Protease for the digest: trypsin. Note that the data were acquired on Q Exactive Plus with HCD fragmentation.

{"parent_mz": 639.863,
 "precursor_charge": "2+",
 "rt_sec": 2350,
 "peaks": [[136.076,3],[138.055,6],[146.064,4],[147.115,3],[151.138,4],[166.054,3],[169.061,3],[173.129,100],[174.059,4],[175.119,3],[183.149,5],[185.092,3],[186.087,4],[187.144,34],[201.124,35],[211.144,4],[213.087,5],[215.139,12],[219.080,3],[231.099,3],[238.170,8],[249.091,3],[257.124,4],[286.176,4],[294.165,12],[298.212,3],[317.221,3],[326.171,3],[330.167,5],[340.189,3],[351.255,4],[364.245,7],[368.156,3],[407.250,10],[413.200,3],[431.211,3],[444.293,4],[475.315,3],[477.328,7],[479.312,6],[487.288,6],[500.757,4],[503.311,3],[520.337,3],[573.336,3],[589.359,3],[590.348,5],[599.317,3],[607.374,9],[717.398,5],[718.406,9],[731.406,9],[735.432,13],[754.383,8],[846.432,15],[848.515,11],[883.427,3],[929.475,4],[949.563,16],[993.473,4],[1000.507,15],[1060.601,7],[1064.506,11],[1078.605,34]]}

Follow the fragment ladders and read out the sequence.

The 2+ precursor ion, m/z 639.863, has neutral mass 1277.711 Da.

From a start of water plus a proton (19.018), the y ions read from the C-terminal end:
y1 151.138: +132.120 = K(+4.03)
y2 238.170: +87.032 = S
y3 351.255: +113.085 = L/I
y4 479.312: +128.057 = Q
y5 607.374: +128.062 = Q
y6 735.432: +128.058 = Q
y7 848.515: +113.083 = L/I
y8 949.563: +101.048 = T
y9 1078.605: +129.042 = E
What remains between the final y ion and the whole peptide (MH+)? 200.11 = a gap that could be L/I + S, or T + V

Beginning at a proton (1.007), read the b ions from the N-terminus:
b2 201.124: +200.117 = a gap that could be L/I + S, or T + V
b3 330.167: +129.043 = E
b4 431.211: +101.044 = T

That gives <200.117>ETLQQQLSK[+4.0251]; these steps do not settle the rest. L stands for leucine or isoleucine, which have the same mass.

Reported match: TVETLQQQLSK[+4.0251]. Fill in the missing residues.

- TV: calculated 200.116, observed 200.117
Calculated mass 1277.713 Da; observed 1277.711 Da.

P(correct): 99%
Marked peaks: 151.138 -> y1, 173.129 -> a2, 187.144 -> internal-TL-CO, 201.124 -> b2, 213.087 -> internal-ET-H2O, 215.139 -> internal-TL, 231.099 -> internal-ET, 238.170 -> y2, 257.124 -> internal-QQ, 330.167 -> b3, 351.255 -> y3, 413.200 -> b4-H2O, 431.211 -> b4, 479.312 -> y4, 589.359 -> y5-H2O, 590.348 -> y5-NH3, 607.374 -> y5, 718.406 -> y6-NH3, 735.432 -> y6, 848.515 -> y7, 949.563 -> y8, 1060.601 -> y9-H2O, 1078.605 -> y9